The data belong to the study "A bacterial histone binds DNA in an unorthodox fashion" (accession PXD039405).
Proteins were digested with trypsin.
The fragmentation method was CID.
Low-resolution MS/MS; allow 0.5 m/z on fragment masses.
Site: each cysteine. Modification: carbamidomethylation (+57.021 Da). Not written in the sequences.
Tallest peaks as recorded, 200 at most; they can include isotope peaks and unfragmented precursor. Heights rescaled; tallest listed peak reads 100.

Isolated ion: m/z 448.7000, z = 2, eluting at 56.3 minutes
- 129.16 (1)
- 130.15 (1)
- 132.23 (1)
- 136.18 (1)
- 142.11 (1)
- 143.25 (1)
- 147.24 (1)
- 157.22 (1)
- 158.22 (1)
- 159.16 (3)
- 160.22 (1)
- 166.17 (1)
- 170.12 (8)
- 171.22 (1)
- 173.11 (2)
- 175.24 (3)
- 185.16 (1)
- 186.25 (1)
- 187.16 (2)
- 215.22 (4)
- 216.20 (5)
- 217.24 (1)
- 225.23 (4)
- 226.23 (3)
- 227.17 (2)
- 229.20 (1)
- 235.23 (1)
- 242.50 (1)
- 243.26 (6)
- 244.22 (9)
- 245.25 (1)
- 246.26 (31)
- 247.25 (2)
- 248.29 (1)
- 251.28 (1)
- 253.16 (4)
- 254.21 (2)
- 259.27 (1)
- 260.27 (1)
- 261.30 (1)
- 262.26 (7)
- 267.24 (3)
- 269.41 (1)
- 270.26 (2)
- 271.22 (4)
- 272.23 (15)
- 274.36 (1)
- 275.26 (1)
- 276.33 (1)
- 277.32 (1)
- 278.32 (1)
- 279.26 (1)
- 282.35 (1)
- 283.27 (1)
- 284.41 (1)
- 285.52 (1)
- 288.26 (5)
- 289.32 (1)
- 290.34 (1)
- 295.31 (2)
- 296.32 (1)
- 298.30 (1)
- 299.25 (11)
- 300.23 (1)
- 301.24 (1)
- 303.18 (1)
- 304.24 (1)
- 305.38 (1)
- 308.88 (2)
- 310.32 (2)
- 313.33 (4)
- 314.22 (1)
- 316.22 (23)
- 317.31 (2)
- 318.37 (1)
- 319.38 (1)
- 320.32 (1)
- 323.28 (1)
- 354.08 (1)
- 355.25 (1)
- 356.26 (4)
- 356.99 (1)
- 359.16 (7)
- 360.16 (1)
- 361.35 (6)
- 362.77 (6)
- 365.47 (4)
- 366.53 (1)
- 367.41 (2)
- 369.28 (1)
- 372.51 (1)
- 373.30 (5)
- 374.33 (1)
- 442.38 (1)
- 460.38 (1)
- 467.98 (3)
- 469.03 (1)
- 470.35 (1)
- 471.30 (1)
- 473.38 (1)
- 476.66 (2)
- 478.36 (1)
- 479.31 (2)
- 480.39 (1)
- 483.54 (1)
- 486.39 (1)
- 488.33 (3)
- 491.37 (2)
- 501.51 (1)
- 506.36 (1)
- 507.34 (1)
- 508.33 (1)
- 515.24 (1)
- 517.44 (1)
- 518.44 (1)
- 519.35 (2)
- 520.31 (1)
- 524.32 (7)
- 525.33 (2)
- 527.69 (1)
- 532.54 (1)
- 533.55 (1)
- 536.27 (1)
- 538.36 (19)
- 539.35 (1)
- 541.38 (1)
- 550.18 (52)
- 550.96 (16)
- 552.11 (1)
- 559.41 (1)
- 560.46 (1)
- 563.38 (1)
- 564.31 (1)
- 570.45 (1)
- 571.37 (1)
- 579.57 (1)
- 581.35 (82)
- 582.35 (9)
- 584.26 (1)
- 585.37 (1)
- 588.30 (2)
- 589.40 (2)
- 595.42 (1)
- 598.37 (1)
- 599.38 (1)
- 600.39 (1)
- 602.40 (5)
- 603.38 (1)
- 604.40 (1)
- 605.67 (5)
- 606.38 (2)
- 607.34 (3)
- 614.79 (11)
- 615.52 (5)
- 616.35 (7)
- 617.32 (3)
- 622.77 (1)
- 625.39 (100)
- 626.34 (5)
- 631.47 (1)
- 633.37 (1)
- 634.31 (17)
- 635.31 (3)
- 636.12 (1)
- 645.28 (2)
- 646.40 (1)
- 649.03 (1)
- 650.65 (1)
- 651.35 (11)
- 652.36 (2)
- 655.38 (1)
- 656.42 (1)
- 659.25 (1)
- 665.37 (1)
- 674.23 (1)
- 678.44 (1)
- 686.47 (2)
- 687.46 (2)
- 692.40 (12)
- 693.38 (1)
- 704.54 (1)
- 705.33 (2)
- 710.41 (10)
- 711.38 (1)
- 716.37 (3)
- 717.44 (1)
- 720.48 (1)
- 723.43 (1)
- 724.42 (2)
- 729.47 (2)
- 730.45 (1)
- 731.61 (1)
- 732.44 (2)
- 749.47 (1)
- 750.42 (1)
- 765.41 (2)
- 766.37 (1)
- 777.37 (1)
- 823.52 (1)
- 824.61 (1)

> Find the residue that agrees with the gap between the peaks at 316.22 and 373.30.
A gap of 57.08 fits glycine (G), residue mass 57.02.

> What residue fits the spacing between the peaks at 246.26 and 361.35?
The gap equals 115.09 and corresponds to aspartate (D), which has a residue mass of 115.03.

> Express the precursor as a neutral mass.
Applying (m/z − 1.00728) × 2 yields 895.385 Da.

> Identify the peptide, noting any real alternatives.
1. WEGYDAR (0.99)

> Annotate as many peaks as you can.
175.24 is y1 | 246.26 is y2 | 288.26 is a2 | 316.22 is b2 | 361.35 is y3 | 373.30 is b3 | 374.33 is b3 iso1 | 524.32 is y4 | 525.33 is y4 iso1 | 581.35 is y5 | 582.35 is y5 iso1 | 634.31 is b5-NH3 | 635.31 is b5-NH3 iso1 | 651.35 is b5 | 652.36 is b5 iso1 | 692.40 is y6-H2O | 693.38 is y6-H2O iso1 | 710.41 is y6 | 711.38 is y6 iso1

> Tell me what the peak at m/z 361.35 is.
What appears at m/z 361.35 is y3, namely the last 3 residues (DAR), charge 1+.

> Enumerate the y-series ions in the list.
y1, y2, y3, y4, y5 and y6.

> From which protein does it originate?
diguanylate cyclase (B9G79_16530, A0A1Z3NC59, Bdellovibrio bacteriovorus), residues 45 to 51 (not unique: other genes encoding it, 3).

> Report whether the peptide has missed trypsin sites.
No missed sites.